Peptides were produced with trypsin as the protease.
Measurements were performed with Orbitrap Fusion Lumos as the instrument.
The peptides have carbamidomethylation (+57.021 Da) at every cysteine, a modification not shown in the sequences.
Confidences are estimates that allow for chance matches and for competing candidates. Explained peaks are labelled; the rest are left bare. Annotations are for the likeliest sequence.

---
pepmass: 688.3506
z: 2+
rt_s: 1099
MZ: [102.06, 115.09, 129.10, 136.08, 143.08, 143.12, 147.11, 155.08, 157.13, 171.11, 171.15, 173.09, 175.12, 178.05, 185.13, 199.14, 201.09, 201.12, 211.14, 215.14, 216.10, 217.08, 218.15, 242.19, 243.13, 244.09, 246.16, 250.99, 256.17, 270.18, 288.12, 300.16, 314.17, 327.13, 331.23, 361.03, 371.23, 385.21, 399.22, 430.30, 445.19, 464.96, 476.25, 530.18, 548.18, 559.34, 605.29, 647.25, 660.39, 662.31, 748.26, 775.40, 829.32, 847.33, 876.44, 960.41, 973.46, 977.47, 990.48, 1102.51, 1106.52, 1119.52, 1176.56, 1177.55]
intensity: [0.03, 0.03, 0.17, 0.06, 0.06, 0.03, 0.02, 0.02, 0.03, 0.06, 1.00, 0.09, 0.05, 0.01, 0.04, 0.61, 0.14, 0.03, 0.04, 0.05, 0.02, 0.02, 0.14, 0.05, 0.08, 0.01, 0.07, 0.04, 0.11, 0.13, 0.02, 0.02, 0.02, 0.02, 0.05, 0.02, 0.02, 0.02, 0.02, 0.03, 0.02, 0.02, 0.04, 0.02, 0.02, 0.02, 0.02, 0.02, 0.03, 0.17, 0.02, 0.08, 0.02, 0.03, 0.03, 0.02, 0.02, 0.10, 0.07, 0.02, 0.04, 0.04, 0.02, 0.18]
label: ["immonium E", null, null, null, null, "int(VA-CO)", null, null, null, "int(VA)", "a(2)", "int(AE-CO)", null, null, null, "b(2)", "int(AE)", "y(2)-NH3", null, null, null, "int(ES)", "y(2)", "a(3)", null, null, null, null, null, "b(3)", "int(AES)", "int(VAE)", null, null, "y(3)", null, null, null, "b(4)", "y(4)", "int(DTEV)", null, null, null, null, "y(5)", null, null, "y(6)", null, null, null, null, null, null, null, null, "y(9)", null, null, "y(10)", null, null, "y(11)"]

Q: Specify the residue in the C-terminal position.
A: Alanine, i.e. A.

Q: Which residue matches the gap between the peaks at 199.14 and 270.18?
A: For a gap of 71.04, the match is alanine (A), with residue mass 71.04.

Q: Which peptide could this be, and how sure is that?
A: VVAESN[Deamidated]DTEVLKA (95%)

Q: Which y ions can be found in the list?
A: y2, y3, y4, y5, y6, y9, y10 and y11.

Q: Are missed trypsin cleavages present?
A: Missed cleavages: 1; C-terminal to K12.